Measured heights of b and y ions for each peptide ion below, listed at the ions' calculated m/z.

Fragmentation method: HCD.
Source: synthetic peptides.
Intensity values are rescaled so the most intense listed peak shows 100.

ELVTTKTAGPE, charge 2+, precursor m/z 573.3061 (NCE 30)
243.134[68.0] (b2)
245.113[30.0] (y2)
302.135[15.0] (y3)
342.202[7.0] (b3)
373.172[3.0] (y4)
402.709[6.0] (y8^2+)
443.250[7.0] (b4)
452.243[3.0] (y9^2+)
474.219[8.0] (y5)
499.779[2.0] (b10^2+)
602.314[25.0] (y6)
703.362[44.0] (y7)
804.410[100.0] (y8)
844.477[2.0] (b8)
901.499[3.0] (b9)
903.478[46.0] (y9)

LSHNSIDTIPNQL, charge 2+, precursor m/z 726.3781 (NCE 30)
132.102[2.0] (y1)
260.160[19.0] (y2)
338.182[4.0] (b3)
374.203[8.0] (y3)
384.188[2.0] (b7^2+)
452.225[7.0] (b4)
471.256[100.0] (y4)
539.257[7.0] (b5)
584.340[3.0] (y5)
652.341[12.0] (b6)
660.831[5.0] (b12^2+)
767.368[11.0] (b7)
868.416[22.0] (b8)
981.500[44.0] (b9)
1192.596[3.0] (b11)

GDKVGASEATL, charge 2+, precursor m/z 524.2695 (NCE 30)
132.102[68.0] (y1)
173.056[4.0] (b2)
233.150[100.0] (y2)
301.151[11.0] (b3)
304.187[4.0] (y3)
372.680[6.0] (b8^2+)
400.219[26.0] (b4)
408.198[9.0] (b9^2+)
457.241[8.0] (b5)
458.722[24.0] (b10^2+)
528.278[20.0] (b6)
615.310[9.0] (b7)
648.320[4.0] (y7)
744.352[37.0] (b8)
815.389[69.0] (b9)
916.437[34.0] (b10)

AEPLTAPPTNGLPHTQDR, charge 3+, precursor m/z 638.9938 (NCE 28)
175.119[3.0] (y1)
201.087[4.0] (b2)
298.140[3.0] (b3)
377.186[6.0] (y6^2+)
512.271[2.0] (b5)
583.309[3.0] (b6)
618.310[6.0] (y11^2+)
666.836[100.0] (y12^2+)
702.355[10.0] (y13^2+)
752.879[10.0] (y14^2+)
753.364[19.0] (y6)
809.421[4.0] (y15^2+)
857.947[5.0] (y16^2+)
923.469[6.0] (y8)
1235.613[4.0] (y11)
1332.666[3.0] (y12)

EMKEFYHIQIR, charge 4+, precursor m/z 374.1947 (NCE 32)
175.119[46.0] (y1)
265.176[1.0] (y4^2+)
288.203[24.0] (y2)
326.184[1.0] (y7^3+)
333.706[84.0] (y5^2+)
369.198[4.0] (y8^3+)
389.185[2.0] (b3)
415.238[32.0] (y6^2+)
416.262[63.0] (y3)
483.213[3.0] (b7^2+)
488.772[6.0] (y7^2+)
529.346[100.0] (y4)
553.293[4.0] (y8^2+)
617.341[2.0] (y9^2+)
666.405[26.0] (y5)
829.468[6.0] (y6)
976.536[2.0] (y7)

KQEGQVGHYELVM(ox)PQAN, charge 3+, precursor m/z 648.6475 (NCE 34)
133.061[36.0] (y1)
204.098[17.0] (y2)
257.161[4.0] (b2)
332.156[3.0] (y3)
386.203[4.0] (b3)
429.209[19.0] (y4)
432.720[13.0] (b8^2+)
514.251[11.0] (b9^2+)
571.283[4.0] (b5)
578.773[77.0] (b10^2+)
635.315[100.0] (b11^2+)
670.352[5.0] (b6)
684.849[76.0] (b12^2+)
727.373[7.0] (b7)
758.367[48.0] (b13^2+)
864.432[8.0] (b8)
1027.496[3.0] (b9)
1156.538[4.0] (b10)
1269.622[3.0] (b11)
1368.691[3.0] (b12)

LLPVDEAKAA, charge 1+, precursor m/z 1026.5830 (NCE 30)
227.175[12.0] (b2)
289.187[28.0] (y3)
324.228[11.0] (b3)
360.224[16.0] (y4)
423.297[4.0] (b4)
489.267[13.0] (y5)
538.324[3.0] (b5)
604.294[17.0] (y6)
667.366[15.0] (b6)
738.403[24.0] (b7)
800.415[100.0] (y8)
866.498[11.0] (b8)
913.499[5.0] (y9)
937.535[61.0] (b9)

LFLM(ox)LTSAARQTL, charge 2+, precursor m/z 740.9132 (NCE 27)
132.102[6.0] (y1)
261.160[66.0] (b2)
361.208[4.0] (y3)
374.244[24.0] (b3)
517.309[22.0] (y4)
521.279[42.0] (b4)
554.295[10.0] (y10^2+)
560.813[4.0] (b10^2+)
588.346[29.0] (y5)
610.837[33.0] (y11^2+)
624.842[9.0] (b11^2+)
634.363[15.0] (b5)
659.383[28.0] (y6)
675.366[24.0] (b12^2+)
684.371[9.0] (y12^2+)
735.411[7.0] (b6)
746.416[67.0] (y7)
822.443[2.0] (b7)
847.463[100.0] (y8)
893.480[1.0] (b8)
960.547[72.0] (y9)
1107.583[43.0] (y10)
1120.618[7.0] (b10)
1220.667[27.0] (y11)
1248.677[5.0] (b11)
1367.735[4.0] (y12)

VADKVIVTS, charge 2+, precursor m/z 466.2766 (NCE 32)
106.050[78.0] (y1)
171.113[28.0] (b2)
207.098[98.0] (y2)
286.140[8.0] (b3)
414.235[64.0] (b4)
513.303[88.0] (b5)
626.387[100.0] (b6)
725.456[43.0] (b7)
761.440[11.0] (y7)
832.477[13.0] (y8)

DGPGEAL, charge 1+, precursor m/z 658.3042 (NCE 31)
132.102[13.0] (y1)
270.108[21.0] (b3)
327.130[21.0] (b4)
456.173[74.0] (b5)
486.256[100.0] (y5)
527.210[46.0] (b6)

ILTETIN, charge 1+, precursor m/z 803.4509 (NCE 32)
133.061[32.8] (y1)
227.175[100.0] (b2)
246.145[40.3] (y2)
328.223[65.7] (b3)
347.193[19.4] (y3)
457.266[29.9] (b4)
476.235[10.4] (y4)
558.313[49.2] (b5)
577.283[11.9] (y5)
671.397[7.5] (b6)

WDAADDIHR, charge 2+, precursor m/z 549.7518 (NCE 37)
175.119[73.0] (y1)
302.114[41.0] (b2)
312.178[30.0] (y2)
363.680[4.0] (y6^2+)
373.151[17.0] (b3)
425.262[87.0] (y3)
456.712[1.0] (y8^2+)
540.289[73.0] (y4)
655.316[52.0] (y5)
726.353[57.0] (y6)
797.390[100.0] (y7)
912.417[80.0] (y8)

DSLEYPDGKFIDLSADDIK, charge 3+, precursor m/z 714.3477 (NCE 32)
147.113[39.0] (y1)
203.066[28.0] (b2)
260.197[64.0] (y2)
316.150[31.0] (b3)
375.224[21.0] (y3)
445.193[38.0] (b4)
490.251[14.0] (y4)
561.288[28.0] (y5)
608.256[7.0] (b5)
632.843[4.0] (y11^2+)
648.320[55.0] (y6)
661.354[22.0] (y12^2+)
718.867[9.0] (y13^2+)
761.404[42.0] (y7)
767.393[100.0] (y14^2+)
848.925[49.0] (y15^2+)
876.431[76.0] (y8)
913.446[12.0] (y16^2+)
969.988[3.0] (y17^2+)
989.515[43.0] (y9)
1136.583[57.0] (y10)
1264.678[4.0] (y11)
1265.605[3.0] (b11)
1321.700[8.0] (y12)
1380.632[3.0] (b12)
1436.727[8.0] (y13)
1533.780[7.0] (y14)